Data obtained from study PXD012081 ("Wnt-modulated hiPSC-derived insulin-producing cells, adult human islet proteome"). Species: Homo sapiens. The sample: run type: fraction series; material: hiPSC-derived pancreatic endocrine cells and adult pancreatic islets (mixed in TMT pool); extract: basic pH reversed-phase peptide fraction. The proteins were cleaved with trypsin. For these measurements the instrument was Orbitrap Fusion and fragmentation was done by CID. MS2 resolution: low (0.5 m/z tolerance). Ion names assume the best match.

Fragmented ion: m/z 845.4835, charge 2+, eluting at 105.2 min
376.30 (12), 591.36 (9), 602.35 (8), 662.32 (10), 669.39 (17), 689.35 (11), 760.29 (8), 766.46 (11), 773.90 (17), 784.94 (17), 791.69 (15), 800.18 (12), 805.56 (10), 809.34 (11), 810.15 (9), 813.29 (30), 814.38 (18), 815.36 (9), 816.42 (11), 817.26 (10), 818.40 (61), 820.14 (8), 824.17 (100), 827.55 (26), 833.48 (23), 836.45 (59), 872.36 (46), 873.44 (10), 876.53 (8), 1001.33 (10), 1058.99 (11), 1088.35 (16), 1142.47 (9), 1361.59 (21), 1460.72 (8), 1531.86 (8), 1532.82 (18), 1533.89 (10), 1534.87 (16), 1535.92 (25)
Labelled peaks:
y1 +K[+229.1629]: 376.30
y3 +NT: 591.36
y4 +A: 662.32
y6 +PL: 872.36
y7 +E: 1001.33
y8 +S: 1088.35
y10 +SW: 1361.59
b3 +[+229.1629]-VSW: 602.35
b4 +S: 689.35
b5 +E: 818.40
b5-H2O: 800.18
prec-H2O++: 836.45
y6 M+1: 873.44
Rank 1: [+229.1629]-VSWSEPLANTK[+229.1629], very high
Modified residues: a TMT 6/10/11-plex tag on the N-terminus and a TMT 6/10/11-plex tag on K11
Elemental formula: C71[13C]8H126N16[15N]2O22
Precursor mass error: +1.3 ppm
Share of listed intensity explained: 38%
Cleavages seen: 7 of 10
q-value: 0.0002
Protein: Immunoglobulin superfamily DCC subclass member 3 (IGDCC3, Q8IVU1)
Protein positions: 442-452